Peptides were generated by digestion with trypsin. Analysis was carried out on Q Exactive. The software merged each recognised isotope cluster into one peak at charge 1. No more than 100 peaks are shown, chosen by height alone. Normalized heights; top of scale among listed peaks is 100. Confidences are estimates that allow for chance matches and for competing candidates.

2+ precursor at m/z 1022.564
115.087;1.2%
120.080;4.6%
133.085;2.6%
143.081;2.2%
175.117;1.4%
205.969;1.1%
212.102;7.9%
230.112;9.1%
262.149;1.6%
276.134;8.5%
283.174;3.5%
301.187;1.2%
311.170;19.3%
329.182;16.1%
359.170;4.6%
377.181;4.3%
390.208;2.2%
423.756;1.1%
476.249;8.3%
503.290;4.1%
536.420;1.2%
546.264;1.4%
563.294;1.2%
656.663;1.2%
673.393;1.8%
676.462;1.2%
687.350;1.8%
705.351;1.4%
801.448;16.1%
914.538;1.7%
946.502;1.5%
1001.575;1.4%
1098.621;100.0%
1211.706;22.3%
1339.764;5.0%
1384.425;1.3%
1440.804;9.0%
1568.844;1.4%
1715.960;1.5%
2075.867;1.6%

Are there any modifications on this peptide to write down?
Yes. The peptide carries the following: carbamylation on the N-terminus.

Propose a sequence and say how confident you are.
[Carbamyl]-VSVFQTQLPSLGAGLLQSR, probable

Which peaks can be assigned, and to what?
115.087: a(1), 120.080: imm. F, 143.081: b(1), 175.117: y(1), 212.102: b(2)-H2O, 230.112: b(2), 262.149: y(2), 276.134: int(FQ), 301.187: a(3), 311.170: b(3)-H2O, 329.182: b(3), 359.170: int(FQT-H2O), 377.181: int(FQT), 390.208: y(3), 476.249: b(4), 503.290: y(4), 673.393: y(6), 687.350: b(6)-H2O, 705.351: b(6), 801.448: y(8), 914.538: y(9), 946.502: b(8), 1001.575: y(10), 1098.621: y(11), 1211.706: y(12), 1339.764: y(13), 1440.804: y(14), 1568.844: y(15), 1715.960: y(16)

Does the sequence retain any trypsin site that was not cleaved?
Missed cleavages: none.

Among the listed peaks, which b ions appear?
b1, b2, b3, b4, b6 and b8.